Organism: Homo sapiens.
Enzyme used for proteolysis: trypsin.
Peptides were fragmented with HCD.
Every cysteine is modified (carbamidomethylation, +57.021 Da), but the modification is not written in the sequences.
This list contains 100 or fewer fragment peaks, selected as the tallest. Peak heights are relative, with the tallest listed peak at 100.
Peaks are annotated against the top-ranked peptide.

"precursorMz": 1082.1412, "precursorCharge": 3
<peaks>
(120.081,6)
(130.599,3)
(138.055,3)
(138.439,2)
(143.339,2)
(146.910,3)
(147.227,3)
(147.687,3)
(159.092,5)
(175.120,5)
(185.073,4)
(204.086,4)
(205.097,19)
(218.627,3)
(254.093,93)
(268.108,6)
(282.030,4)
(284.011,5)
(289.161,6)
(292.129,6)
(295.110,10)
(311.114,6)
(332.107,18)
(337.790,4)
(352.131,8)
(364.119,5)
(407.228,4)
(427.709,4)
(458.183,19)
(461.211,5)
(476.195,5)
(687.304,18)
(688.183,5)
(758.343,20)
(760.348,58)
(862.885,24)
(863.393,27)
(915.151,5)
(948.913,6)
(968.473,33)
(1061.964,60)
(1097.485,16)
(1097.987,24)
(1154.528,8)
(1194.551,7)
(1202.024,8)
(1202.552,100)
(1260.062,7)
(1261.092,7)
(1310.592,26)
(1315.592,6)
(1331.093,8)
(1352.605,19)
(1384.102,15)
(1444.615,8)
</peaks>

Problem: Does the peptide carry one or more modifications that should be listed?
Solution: Yes. Modification(s): oxidation on M5.

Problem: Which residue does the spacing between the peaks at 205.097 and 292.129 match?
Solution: The residue mass of serine (S) is 87.032, which matches the gap of 87.032.

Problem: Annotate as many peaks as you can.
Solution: y1 at 175.120 | y2 at 289.161 | y6 at 760.348 | y13++ at 862.885 | y15++ at 948.913 | y17++ at 1061.964 | y18++ at 1097.485 | y20++ at 1202.552 | y21++ at 1260.062 | y22++ at 1310.592 | y23++ at 1384.102 | b2 at 205.097 | b3 at 292.129 | internal YM at 295.110 | internal M(ox)TD at 364.119 | imm. F at 120.081 | imm. W at 159.092 | y13++ iso1 at 863.393 | y18++ iso1 at 1097.987

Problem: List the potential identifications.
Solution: FGSWM(ox)TDPLAPEGDNRVWYMDGYHNNR [99%]